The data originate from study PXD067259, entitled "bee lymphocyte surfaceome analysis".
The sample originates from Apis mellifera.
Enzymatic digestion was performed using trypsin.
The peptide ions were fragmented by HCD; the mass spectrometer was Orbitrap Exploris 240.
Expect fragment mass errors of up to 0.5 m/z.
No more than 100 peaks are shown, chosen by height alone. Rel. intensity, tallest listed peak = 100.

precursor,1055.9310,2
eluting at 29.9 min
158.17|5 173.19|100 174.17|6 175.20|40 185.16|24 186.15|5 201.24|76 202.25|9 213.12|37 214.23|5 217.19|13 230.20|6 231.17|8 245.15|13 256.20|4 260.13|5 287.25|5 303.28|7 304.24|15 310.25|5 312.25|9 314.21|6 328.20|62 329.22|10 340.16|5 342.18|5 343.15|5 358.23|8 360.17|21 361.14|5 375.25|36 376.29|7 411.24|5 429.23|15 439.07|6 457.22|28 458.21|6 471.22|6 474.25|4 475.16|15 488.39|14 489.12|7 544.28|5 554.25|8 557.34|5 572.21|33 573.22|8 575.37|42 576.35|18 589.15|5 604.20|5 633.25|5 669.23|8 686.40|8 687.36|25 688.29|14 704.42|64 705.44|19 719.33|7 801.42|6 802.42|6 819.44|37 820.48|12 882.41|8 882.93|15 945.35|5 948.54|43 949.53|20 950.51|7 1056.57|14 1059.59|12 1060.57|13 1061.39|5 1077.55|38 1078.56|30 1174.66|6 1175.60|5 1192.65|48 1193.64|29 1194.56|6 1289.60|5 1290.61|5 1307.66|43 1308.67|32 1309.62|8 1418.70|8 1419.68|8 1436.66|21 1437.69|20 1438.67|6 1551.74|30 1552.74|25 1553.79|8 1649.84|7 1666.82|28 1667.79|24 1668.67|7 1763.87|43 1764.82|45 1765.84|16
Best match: SLFPDDEDDEEDESLAER [0.99]
Modifications: none
Formula: C86H127N21O41
Precursor mass error: -1.1 ppm
Matched intensity: 67%
Bonds covered: 16 of 17
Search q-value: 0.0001
Organism: Apis mellifera
Measured neutral mass: 2109.847 Da
Residues whose order the peaks leave open: S1-L2
Peak annotations:
a2: 173.19
b2: 201.24
y6: 704.42
y10: 1192.65
y15+i: 1764.82
y11: 1307.66
y15: 1763.87
y8: 948.54
y5: 575.37
y1: 175.20
y9: 1077.55
y7: 819.44
y3: 375.25
y11+i: 1308.67
y13: 1551.74
y9+i: 1078.56
y10+i: 1193.64
y14: 1666.82
y13+i: 1552.74
y6-NH3: 687.36
y14+i: 1667.79
y12: 1436.66
y12+i: 1437.69
y8+i: 949.53
y6+i: 705.44
y5+i: 576.35
y2: 304.24
y6-NH3+i: 688.29
y4: 488.39
y9-NH3: 1060.57
y9-H2O: 1059.59
y7+i: 820.48
y15(2+): 882.41
y12-H2O: 1418.70
y6-H2O: 686.40
y3-NH3: 358.23
y3+i: 376.29
y14-NH3: 1649.84
y7-NH3: 802.42
y7-H2O: 801.42
y10-H2O: 1174.66
y2-NH3: 287.25
y11-H2O: 1289.60
y5-H2O: 557.34
y1-NH3: 158.17
y9-NH3+i: 1061.39